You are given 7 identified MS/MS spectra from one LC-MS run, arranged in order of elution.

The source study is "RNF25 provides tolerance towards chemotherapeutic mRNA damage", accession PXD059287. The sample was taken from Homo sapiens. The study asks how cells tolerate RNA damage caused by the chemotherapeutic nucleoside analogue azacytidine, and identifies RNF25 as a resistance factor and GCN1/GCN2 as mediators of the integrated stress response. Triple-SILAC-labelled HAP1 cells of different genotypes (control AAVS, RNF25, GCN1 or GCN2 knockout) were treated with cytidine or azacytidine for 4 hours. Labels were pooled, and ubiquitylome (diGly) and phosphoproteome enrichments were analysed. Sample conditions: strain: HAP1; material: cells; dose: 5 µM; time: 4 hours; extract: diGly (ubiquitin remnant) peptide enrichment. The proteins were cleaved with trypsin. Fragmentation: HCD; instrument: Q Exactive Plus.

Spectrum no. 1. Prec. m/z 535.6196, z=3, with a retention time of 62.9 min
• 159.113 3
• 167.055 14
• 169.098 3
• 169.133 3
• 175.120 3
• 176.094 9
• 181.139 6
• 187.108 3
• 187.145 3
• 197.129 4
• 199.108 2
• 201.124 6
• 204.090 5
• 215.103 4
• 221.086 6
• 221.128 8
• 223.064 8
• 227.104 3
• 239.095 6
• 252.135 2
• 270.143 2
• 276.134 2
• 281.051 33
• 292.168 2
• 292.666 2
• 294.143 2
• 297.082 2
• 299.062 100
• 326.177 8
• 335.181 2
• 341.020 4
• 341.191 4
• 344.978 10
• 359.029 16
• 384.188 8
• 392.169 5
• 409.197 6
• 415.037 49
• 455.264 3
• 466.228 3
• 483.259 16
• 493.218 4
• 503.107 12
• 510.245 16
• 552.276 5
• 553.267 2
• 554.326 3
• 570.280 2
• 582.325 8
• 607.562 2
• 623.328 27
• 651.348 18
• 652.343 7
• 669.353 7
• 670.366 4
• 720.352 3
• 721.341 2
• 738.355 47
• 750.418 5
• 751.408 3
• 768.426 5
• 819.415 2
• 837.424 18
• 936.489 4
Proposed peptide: VPTANVSVVDLTC[+125.0477]R[+6.0201] (confidence 0.90)
Observed mass: 1603.837 Da
Fragment matches:
• 159.113 3 "none"
• 167.055 14 "none"
• 169.098 3 "none"
• 169.133 3 "a2"
• 175.120 3 "none"
• 176.094 9 "none"
• 181.139 6 "y1"
• 187.108 3 "none"
• 187.145 3 "none"
• 197.129 4 "b2"
• 199.108 2 "none"
• 201.124 6 "none"
• 204.090 5 "none"
• 215.103 4 "none"
• 221.086 6 "none"
• 221.128 8 "none"
• 223.064 8 "none"
• 227.104 3 "none"
• 239.095 6 "none"
• 252.135 2 "PTA-H2O internal"
• 270.143 2 "PTA internal"
• 276.134 2 "none"
• 281.051 33 "none"
• 292.168 2 "none"
• 292.666 2 "none"
• 294.143 2 "none"
• 297.082 2 "none"
• 299.062 100 "none"
• 326.177 8 "none"
• 335.181 2 "none"
• 341.020 4 "none"
• 341.191 4 "none"
• 344.978 10 "none"
• 359.029 16 "none"
• 384.188 8 "PTAN internal"
• 392.169 5 "y2-NH3"
• 409.197 6 "y2"
• 415.037 49 "none"
• 455.264 3 "a5"
• 466.228 3 "b5-NH3"
• 483.259 16 "b5"
• 493.218 4 "y3-NH3"
• 503.107 12 "none"
• 510.245 16 "y3"
• 552.276 5 "none"
• 553.267 2 "none"
• 554.326 3 "a6"
• 570.280 2 "none"
• 582.325 8 "b6"
• 607.562 2 "none"
• 623.328 27 "y4"
• 651.348 18 "b7-H2O"
• 652.343 7 "none"
• 669.353 7 "b7"
• 670.366 4 "none"
• 720.352 3 "none"
• 721.341 2 "none"
• 738.355 47 "y5"
• 750.418 5 "b8-H2O"
• 751.408 3 "none"
• 768.426 5 "b8"
• 819.415 2 "y6-H2O"
• 837.424 18 "y6"
• 936.489 4 "y7"

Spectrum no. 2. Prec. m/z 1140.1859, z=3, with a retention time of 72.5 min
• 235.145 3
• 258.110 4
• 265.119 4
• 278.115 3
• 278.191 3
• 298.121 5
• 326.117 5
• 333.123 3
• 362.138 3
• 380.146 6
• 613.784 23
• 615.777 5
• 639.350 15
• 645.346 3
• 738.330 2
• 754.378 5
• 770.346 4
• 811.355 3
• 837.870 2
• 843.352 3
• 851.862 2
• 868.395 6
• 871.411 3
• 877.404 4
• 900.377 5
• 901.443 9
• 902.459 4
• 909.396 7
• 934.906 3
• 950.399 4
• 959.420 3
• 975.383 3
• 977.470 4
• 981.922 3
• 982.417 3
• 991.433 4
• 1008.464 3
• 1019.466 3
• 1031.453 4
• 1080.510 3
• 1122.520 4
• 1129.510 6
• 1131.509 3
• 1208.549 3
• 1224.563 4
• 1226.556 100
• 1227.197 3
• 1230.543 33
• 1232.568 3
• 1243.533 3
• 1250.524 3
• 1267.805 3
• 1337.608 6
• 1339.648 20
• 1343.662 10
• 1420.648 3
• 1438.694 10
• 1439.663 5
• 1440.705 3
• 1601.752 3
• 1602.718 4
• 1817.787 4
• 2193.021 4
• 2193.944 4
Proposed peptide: GM[+15.9949]QELGVHPDQETYTDYVIPC[+125.0477]FDSVNSAR[+6.0201] (confidence 0.90)
Observed mass: 3417.536 Da
Fragment matches:
• 235.145 3 "none"
• 258.110 4 "QE internal"
• 265.119 4 "TY internal"
• 278.115 3 "none"
• 278.191 3 "none"
• 298.121 5 "PC[+125.0477]-CO internal"
• 326.117 5 "PC[+125.0477] internal"
• 333.123 3 "b3"
• 362.138 3 "YTD-H2O internal"
• 380.146 6 "YTD internal"
• 613.784 23 "y10(2+)"
• 615.777 5 "none"
• 639.350 15 "y6"
• 645.346 3 "none"
• 738.330 2 "none"
• 754.378 5 "y7"
• 770.346 4 "none"
• 811.355 3 "none"
• 837.870 2 "none"
• 843.352 3 "b15-NH3(2+)"
• 851.862 2 "b15(2+)"
• 868.395 6 "b8"
• 871.411 3 "none"
• 877.404 4 "none"
• 900.377 5 "b16-H2O(2+)"
• 901.443 9 "y8"
• 902.459 4 "none"
• 909.396 7 "b16(2+)"
• 934.906 3 "none"
• 950.399 4 "none"
• 959.420 3 "none"
• 975.383 3 "none"
• 977.470 4 "none"
• 981.922 3 "b17-H2O(2+)"
• 982.417 3 "b17-NH3(2+)"
• 991.433 4 "none"
• 1008.464 3 "none"
• 1019.466 3 "none"
• 1031.453 4 "b18-H2O(2+)"
• 1080.510 3 "none"
• 1122.520 4 "none"
• 1129.510 6 "y9"
• 1131.509 3 "none"
• 1208.549 3 "b11"
• 1224.563 4 "none"
• 1226.556 100 "y10"
• 1227.197 3 "none"
• 1230.543 33 "none"
• 1232.568 3 "none"
• 1243.533 3 "none"
• 1250.524 3 "b21-H2O(2+)"
• 1267.805 3 "none"
• 1337.608 6 "none"
• 1339.648 20 "y11"
• 1343.662 10 "none"
• 1420.648 3 "none"
• 1438.694 10 "y12"
• 1439.663 5 "none"
• 1440.705 3 "none"
• 1601.752 3 "y13"
• 1602.718 4 "none"
• 1817.787 4 "b16"
• 2193.021 4 "b19"
• 2193.944 4 "y18-NH3"

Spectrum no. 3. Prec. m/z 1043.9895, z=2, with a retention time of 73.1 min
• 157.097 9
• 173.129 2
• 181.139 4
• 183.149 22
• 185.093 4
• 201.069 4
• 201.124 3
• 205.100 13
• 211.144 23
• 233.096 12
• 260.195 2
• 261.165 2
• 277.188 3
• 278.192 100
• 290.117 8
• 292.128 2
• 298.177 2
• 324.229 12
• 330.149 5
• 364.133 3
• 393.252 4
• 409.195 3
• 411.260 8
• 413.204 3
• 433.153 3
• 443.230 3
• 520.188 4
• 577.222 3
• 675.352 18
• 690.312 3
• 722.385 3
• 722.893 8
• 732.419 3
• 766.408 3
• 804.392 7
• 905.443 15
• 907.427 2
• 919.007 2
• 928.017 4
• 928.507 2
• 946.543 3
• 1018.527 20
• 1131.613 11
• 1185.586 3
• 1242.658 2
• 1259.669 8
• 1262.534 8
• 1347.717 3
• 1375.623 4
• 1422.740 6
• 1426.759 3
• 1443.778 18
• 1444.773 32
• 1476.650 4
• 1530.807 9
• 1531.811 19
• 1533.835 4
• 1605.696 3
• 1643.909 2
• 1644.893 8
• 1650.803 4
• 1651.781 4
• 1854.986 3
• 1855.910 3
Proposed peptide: TMGFC[+125.0477]YQILTEPNADPR[+6.0201] (confidence 0.90)
Observed mass: 2085.964 Da
Fragment matches:
• 157.097 9 "none"
• 173.129 2 "none"
• 181.139 4 "y1"
• 183.149 22 "none"
• 185.093 4 "none"
• 201.069 4 "none"
• 201.124 3 "none"
• 205.100 13 "a2"
• 211.144 23 "none"
• 233.096 12 "b2"
• 260.195 2 "none"
• 261.165 2 "y2-NH3"
• 277.188 3 "none"
• 278.192 100 "y2"
• 290.117 8 "b3"
• 292.128 2 "YQ internal"
• 298.177 2 "none"
• 324.229 12 "none"
• 330.149 5 "none"
• 364.133 3 "none"
• 393.252 4 "none"
• 409.195 3 "none"
• 411.260 8 "none"
• 413.204 3 "none"
• 433.153 3 "GFC[+125.0477] internal"
• 443.230 3 "none"
• 520.188 4 "C[+125.0477]YQ internal"
• 577.222 3 "none"
• 675.352 18 "y6"
• 690.312 3 "none"
• 722.385 3 "none"
• 722.893 8 "none"
• 732.419 3 "none"
• 766.408 3 "none"
• 804.392 7 "y7"
• 905.443 15 "y8"
• 907.427 2 "none"
• 919.007 2 "none"
• 928.017 4 "none"
• 928.507 2 "none"
• 946.543 3 "none"
• 1018.527 20 "y9"
• 1131.613 11 "y10"
• 1185.586 3 "none"
• 1242.658 2 "none"
• 1259.669 8 "y11"
• 1262.534 8 "none"
• 1347.717 3 "none"
• 1375.623 4 "none"
• 1422.740 6 "y12"
• 1426.759 3 "none"
• 1443.778 18 "none"
• 1444.773 32 "none"
• 1476.650 4 "none"
• 1530.807 9 "none"
• 1531.811 19 "none"
• 1533.835 4 "none"
• 1605.696 3 "b13-H2O"
• 1643.909 2 "none"
• 1644.893 8 "none"
• 1650.803 4 "y13"
• 1651.781 4 "none"
• 1854.986 3 "none"
• 1855.910 3 "none"

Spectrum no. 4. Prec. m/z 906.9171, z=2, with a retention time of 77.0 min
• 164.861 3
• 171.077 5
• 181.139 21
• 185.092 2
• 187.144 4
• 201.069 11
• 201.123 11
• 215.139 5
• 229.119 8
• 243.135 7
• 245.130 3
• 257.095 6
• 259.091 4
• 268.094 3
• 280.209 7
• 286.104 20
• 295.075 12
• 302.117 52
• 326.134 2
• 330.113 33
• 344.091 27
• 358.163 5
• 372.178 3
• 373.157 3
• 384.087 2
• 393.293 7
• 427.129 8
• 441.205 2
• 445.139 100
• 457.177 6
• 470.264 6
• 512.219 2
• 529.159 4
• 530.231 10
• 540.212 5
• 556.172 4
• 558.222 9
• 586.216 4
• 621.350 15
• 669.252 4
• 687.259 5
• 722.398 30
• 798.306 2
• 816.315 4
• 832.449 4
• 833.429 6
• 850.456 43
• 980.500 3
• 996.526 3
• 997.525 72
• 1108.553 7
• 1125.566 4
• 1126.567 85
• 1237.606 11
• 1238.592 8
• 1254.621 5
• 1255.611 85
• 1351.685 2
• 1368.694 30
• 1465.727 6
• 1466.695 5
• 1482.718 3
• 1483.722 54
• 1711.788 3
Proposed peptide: TC[+125.0477]DLEEFQTC[+125.0477]LVR[+6.0201] (confidence 0.90)
Observed mass: 1811.820 Da
Fragment matches:
• 164.861 3 "none"
• 171.077 5 "none"
• 181.139 21 "y1"
• 185.092 2 "none"
• 187.144 4 "none"
• 201.069 11 "none"
• 201.123 11 "DL-CO internal"
• 215.139 5 "LE-CO internal"
• 229.119 8 "DL internal"
• 243.135 7 "LE internal"
• 245.130 3 "none"
• 257.095 6 "none"
• 259.091 4 "EE internal"
• 268.094 3 "none"
• 280.209 7 "y2"
• 286.104 20 "none"
• 295.075 12 "none"
• 302.117 52 "a2"
• 326.134 2 "none"
• 330.113 33 "b2"
• 344.091 27 "C[+125.0477]D internal"
• 358.163 5 "DLE internal"
• 372.178 3 "LEE internal"
• 373.157 3 "none"
• 384.087 2 "none"
• 393.293 7 "y3"
• 427.129 8 "b3-H2O"
• 441.205 2 "none"
• 445.139 100 "b3"
• 457.177 6 "C[+125.0477]DL internal"
• 470.264 6 "none"
• 512.219 2 "none"
• 529.159 4 "none"
• 530.231 10 "a4"
• 540.212 5 "b4-H2O"
• 556.172 4 "none"
• 558.222 9 "b4"
• 586.216 4 "C[+125.0477]DLE internal"
• 621.350 15 "y4"
• 669.252 4 "b5-H2O"
• 687.259 5 "none"
• 722.398 30 "y5"
• 798.306 2 "b6-H2O"
• 816.315 4 "b6"
• 832.449 4 "y6-H2O"
• 833.429 6 "y6-NH3"
• 850.456 43 "y6"
• 980.500 3 "y7-NH3"
• 996.526 3 "none"
• 997.525 72 "y7"
• 1108.553 7 "y8-H2O"
• 1125.566 4 "none"
• 1126.567 85 "y8"
• 1237.606 11 "y9-H2O"
• 1238.592 8 "y9-NH3"
• 1254.621 5 "none"
• 1255.611 85 "y9"
• 1351.685 2 "none"
• 1368.694 30 "y10"
• 1465.727 6 "none"
• 1466.695 5 "y11-NH3"
• 1482.718 3 "none"
• 1483.722 54 "y11"
• 1711.788 3 "y12"

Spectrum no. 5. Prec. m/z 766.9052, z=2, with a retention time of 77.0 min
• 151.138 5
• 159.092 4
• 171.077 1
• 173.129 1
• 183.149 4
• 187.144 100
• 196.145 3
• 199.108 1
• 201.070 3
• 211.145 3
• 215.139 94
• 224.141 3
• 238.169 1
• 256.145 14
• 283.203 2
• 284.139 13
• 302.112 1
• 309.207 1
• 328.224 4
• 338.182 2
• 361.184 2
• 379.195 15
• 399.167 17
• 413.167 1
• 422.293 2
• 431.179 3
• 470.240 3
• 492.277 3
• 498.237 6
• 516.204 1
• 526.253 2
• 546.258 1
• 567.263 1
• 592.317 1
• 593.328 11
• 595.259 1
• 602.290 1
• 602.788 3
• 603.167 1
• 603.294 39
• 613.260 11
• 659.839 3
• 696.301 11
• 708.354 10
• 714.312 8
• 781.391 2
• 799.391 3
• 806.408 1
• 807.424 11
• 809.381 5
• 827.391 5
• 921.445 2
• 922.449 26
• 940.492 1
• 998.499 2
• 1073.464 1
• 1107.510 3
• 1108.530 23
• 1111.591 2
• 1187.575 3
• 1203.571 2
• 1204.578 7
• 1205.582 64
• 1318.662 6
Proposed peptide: TIIPWDVDTIC[+125.0477]K[+4.0251] (confidence 0.90)
Observed mass: 1531.796 Da
Fragment matches:
• 151.138 5 "y1"
• 159.092 4 "imm W"
• 171.077 1 "none"
• 173.129 1 "none"
• 183.149 4 "IP-CO internal"
• 187.144 100 "a2"
• 196.145 3 "none"
• 199.108 1 "none"
• 201.070 3 "none"
• 211.145 3 "IP internal"
• 215.139 94 "b2"
• 224.141 3 "none"
• 238.169 1 "none"
• 256.145 14 "PW-CO internal"
• 283.203 2 "none"
• 284.139 13 "PW internal"
• 302.112 1 "WD internal"
• 309.207 1 "none"
• 328.224 4 "b3"
• 338.182 2 "none"
• 361.184 2 "y2-H2O"
• 379.195 15 "y2"
• 399.167 17 "PWD internal"
• 413.167 1 "none"
• 422.293 2 "none"
• 431.179 3 "DVDT internal"
• 470.240 3 "none"
• 492.277 3 "y3"
• 498.237 6 "PWDV internal"
• 516.204 1 "none"
• 526.253 2 "none"
• 546.258 1 "y8-NH3(2+)"
• 567.263 1 "none"
• 592.317 1 "none"
• 593.328 11 "y4"
• 595.259 1 "none"
• 602.290 1 "none"
• 602.788 3 "none"
• 603.167 1 "none"
• 603.294 39 "y9(2+)"
• 613.260 11 "PWDVD internal"
• 659.839 3 "y10(2+)"
• 696.301 11 "none"
• 708.354 10 "y5"
• 714.312 8 "PWDVDT internal"
• 781.391 2 "none"
• 799.391 3 "none"
• 806.408 1 "none"
• 807.424 11 "y6"
• 809.381 5 "none"
• 827.391 5 "none"
• 921.445 2 "none"
• 922.449 26 "y7"
• 940.492 1 "none"
• 998.499 2 "none"
• 1073.464 1 "none"
• 1107.510 3 "none"
• 1108.530 23 "y8"
• 1111.591 2 "none"
• 1187.575 3 "y9-H2O"
• 1203.571 2 "none"
• 1204.578 7 "none"
• 1205.582 64 "y9"
• 1318.662 6 "y10"

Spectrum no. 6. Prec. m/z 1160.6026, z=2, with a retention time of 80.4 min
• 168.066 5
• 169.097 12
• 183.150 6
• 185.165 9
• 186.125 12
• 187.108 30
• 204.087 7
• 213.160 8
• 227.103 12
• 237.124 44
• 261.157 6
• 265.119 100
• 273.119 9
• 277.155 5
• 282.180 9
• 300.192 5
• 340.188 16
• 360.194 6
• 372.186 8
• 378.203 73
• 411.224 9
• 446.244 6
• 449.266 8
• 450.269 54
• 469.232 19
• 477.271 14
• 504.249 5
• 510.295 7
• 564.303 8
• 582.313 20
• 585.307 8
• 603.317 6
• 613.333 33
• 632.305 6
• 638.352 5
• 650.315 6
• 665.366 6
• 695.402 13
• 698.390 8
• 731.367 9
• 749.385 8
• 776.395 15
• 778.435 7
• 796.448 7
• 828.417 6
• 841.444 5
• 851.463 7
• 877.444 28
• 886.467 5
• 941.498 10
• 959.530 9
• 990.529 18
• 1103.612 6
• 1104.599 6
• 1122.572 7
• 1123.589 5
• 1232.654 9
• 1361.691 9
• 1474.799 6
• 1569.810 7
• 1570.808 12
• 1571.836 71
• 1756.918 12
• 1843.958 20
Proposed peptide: TYLVSGQPLEEIITYYPAMK(+4.03) (confidence 0.99)
Modified residues: a SILAC label on K20; Precursor mass error: -4.5 ppm; Observed mass: 2319.191 Da; Order taken from the database: T1-Y2, G6-Q7, P8-L9, P17-A18, M19-K20
Fragment matches:
• 168.066 5 "none"
• 169.097 12 "PA internal"
• 183.150 6 "none"
• 185.165 9 "LV-CO internal"
• 186.125 12 "none"
• 187.108 30 "VS internal"
• 204.087 7 "none"
• 213.160 8 "LV internal"
• 227.103 12 "none"
• 237.124 44 "a2"
• 261.157 6 "none"
• 265.119 100 "b2"
• 273.119 9 "SGQ internal"
• 277.155 5 "YL internal"
• 282.180 9 "y2"
• 300.192 5 "LVS internal"
• 340.188 16 "PLE internal"
• 360.194 6 "b3-H2O"
• 372.186 8 "VSGQ internal"
• 378.203 73 "b3"
• 411.224 9 "none"
• 446.244 6 "none"
• 449.266 8 "none"
• 450.269 54 "y4"
• 469.232 19 "PLEE internal"
• 477.271 14 "b4"
• 504.249 5 "none"
• 510.295 7 "none"
• 564.303 8 "b5"
• 582.313 20 "PLEEI internal"
• 585.307 8 "none"
• 603.317 6 "b6-H2O"
• 613.333 33 "y5"
• 632.305 6 "none"
• 638.352 5 "none"
• 650.315 6 "none"
• 665.366 6 "none"
• 695.402 13 "PLEEII internal"
• 698.390 8 "none"
• 731.367 9 "b7-H2O"
• 749.385 8 "b7"
• 776.395 15 "y6"
• 778.435 7 "none"
• 796.448 7 "none"
• 828.417 6 "none"
• 841.444 5 "y14-H2O(2+)"
• 851.463 7 "none"
• 877.444 28 "y7"
• 886.467 5 "none"
• 941.498 10 "none"
• 959.530 9 "b9"
• 990.529 18 "y8"
• 1103.612 6 "y9"
• 1104.599 6 "none"
• 1122.572 7 "none"
• 1123.589 5 "none"
• 1232.654 9 "y10"
• 1361.691 9 "y11"
• 1474.799 6 "none"
• 1569.810 7 "none"
• 1570.808 12 "none"
• 1571.836 71 "y13"
• 1756.918 12 "y15"
• 1843.958 20 "y16"

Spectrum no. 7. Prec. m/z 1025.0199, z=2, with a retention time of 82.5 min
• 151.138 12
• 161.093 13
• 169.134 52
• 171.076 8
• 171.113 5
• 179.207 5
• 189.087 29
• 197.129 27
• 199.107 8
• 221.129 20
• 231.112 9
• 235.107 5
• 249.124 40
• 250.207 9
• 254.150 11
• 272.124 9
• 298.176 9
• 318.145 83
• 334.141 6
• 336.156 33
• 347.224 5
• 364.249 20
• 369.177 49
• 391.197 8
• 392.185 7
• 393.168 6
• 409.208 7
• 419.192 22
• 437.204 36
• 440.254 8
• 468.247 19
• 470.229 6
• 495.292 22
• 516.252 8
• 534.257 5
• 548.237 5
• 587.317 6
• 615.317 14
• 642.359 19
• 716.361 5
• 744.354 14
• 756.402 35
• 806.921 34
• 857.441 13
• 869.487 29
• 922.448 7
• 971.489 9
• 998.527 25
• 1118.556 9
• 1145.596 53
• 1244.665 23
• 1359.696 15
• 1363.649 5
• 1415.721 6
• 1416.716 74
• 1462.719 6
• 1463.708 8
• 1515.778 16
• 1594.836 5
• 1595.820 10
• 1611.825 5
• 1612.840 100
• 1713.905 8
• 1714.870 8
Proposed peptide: TSFTPVGDVFELNFMNVK(+4.03) (confidence 0.99)
Modified residues: a SILAC label on K18; Precursor mass error: +1.3 ppm; Observed mass: 2048.025 Da; Order taken from the database: T1-S2
Fragment matches:
• 151.138 12 "y1"
• 161.093 13 "a2"
• 169.134 52 "PV-CO internal"
• 171.076 8 "b2-H2O"
• 171.113 5 "TP-CO internal"
• 179.207 5 "none"
• 189.087 29 "b2"
• 197.129 27 "PV internal"
• 199.107 8 "TP internal"
• 221.129 20 "FT-CO internal"
• 231.112 9 "FT-H2O internal"
• 235.107 5 "SF internal"
• 249.124 40 "FT internal"
• 250.207 9 "y2"
• 254.150 11 "PVG internal"
• 272.124 9 "VGD internal"
• 298.176 9 "TPV internal"
• 318.145 83 "b3-H2O"
• 334.141 6 "none"
• 336.156 33 "b3"
• 347.224 5 "y3-NH3"
• 364.249 20 "y3"
• 369.177 49 "PVGD internal"
• 391.197 8 "none"
• 392.185 7 "none"
• 393.168 6 "none"
• 409.208 7 "a4"
• 419.192 22 "b4-H2O"
• 437.204 36 "b4"
• 440.254 8 "none"
• 468.247 19 "PVGDV internal"
• 470.229 6 "none"
• 495.292 22 "y4"
• 516.252 8 "b5-H2O"
• 534.257 5 "b5"
• 548.237 5 "none"
• 587.317 6 "none"
• 615.317 14 "b6-H2O"
• 642.359 19 "y5"
• 716.361 5 "none"
• 744.354 14 "none"
• 756.402 35 "y6"
• 806.921 34 "y14(2+)"
• 857.441 13 "y15(2+)"
• 869.487 29 "y7"
• 922.448 7 "none"
• 971.489 9 "none"
• 998.527 25 "y8"
• 1118.556 9 "none"
• 1145.596 53 "y9"
• 1244.665 23 "y10"
• 1359.696 15 "y11"
• 1363.649 5 "none"
• 1415.721 6 "none"
• 1416.716 74 "y12"
• 1462.719 6 "none"
• 1463.708 8 "none"
• 1515.778 16 "y13"
• 1594.836 5 "y14-H2O"
• 1595.820 10 "y14-NH3"
• 1611.825 5 "none"
• 1612.840 100 "y14"
• 1713.905 8 "none"
• 1714.870 8 "none"